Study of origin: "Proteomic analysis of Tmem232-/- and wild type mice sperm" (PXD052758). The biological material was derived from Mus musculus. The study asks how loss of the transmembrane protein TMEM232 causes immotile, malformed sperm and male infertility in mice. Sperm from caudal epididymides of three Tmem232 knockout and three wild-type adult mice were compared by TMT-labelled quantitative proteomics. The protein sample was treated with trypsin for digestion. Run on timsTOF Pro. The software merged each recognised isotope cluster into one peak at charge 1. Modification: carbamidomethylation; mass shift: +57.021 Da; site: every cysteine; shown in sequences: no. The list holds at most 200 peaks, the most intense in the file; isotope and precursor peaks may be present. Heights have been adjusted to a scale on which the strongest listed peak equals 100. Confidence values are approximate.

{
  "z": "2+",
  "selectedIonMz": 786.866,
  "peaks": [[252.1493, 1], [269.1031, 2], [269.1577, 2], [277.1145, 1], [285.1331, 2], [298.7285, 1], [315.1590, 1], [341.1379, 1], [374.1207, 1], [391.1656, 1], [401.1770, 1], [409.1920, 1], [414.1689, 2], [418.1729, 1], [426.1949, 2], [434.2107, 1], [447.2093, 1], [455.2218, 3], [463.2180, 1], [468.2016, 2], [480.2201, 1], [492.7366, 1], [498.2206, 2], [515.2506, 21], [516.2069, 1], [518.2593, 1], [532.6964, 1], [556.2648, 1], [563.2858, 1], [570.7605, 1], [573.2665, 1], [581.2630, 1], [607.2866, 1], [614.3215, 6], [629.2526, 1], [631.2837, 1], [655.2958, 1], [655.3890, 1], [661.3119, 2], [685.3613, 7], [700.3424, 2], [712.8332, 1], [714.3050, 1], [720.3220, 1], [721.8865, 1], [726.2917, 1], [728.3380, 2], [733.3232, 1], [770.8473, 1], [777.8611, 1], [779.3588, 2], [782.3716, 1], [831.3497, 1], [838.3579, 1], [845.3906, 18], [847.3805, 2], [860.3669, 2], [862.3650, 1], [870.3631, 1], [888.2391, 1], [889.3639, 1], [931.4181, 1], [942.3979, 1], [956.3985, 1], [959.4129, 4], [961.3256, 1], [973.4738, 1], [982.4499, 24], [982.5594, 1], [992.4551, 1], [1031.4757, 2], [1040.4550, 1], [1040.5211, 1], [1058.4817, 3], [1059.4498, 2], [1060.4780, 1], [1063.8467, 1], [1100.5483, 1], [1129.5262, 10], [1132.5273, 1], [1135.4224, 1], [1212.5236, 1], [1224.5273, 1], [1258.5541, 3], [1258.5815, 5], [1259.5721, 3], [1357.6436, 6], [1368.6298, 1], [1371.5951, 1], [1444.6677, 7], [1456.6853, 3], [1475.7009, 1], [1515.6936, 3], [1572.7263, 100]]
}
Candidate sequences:
#1 GASVEFHCAVPNER (confidence 0.99)
Modified residues: only the fixed ones | Intensity explained: 75% | Source protein: Basement membrane-specific heparan sulfate proteoglycan core protein (Hspg2, Q05793) | Protein's organism: Mus musculus | Observed mass: 1571.717 Da | Termini: one end was not made by the enzyme
Peak labels: 515.2506 is y4, 614.3215 is y5, 685.3613 is y6, 845.3906 is y7, 982.4499 is y8, 1129.5262 is y9, 1258.5541 is y10, 1357.6436 is y11, 1444.6677 is y12, 1515.6936 is y13, 728.3380 is b7, 959.4129 is b9, 1058.4817 is b10, 401.1770 is y3-NH3, 498.2206 is y4-NH3, 556.2648 is y9-H2O(2+), 426.1949 is b5-H2O, 573.2665 is b6-H2O, 870.3631 is b8-H2O, 1040.4550 is b10-H2O, 700.3424 is a7, 777.8611 is precursor-H2O(2+), 1572.7263 is precursor, 285.1331 is int(FH), 463.2180 is int(SVEF), 468.2016 is int(HCAV)